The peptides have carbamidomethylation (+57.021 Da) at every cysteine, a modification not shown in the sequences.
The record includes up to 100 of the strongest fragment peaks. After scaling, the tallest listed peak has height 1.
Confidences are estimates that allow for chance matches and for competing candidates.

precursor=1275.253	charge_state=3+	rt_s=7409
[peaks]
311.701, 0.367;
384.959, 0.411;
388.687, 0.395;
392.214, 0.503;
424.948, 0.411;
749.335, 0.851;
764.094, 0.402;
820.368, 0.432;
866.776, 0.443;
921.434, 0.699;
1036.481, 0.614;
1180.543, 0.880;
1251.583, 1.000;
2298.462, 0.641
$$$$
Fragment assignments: 392.214 y4; 749.335 y9; 820.368 y10; 921.434 y11; 1180.543 y14; 1251.583 y15
Candidate sequences:
  KYEAGPPELQDKSEDGWDGVEELATSATAGGAGDSSAK	60%

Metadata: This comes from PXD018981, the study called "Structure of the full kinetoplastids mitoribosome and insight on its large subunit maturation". The study covers Leishmania tarentolae and Trypanosoma cruzi cruzi. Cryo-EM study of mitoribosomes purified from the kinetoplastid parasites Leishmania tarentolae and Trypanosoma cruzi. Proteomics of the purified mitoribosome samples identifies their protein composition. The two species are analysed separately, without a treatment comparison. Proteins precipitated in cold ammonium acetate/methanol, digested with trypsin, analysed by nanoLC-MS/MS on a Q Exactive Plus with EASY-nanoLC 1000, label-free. Proteins were cut into peptides with trypsin. MS2 fragmentation method: HCD.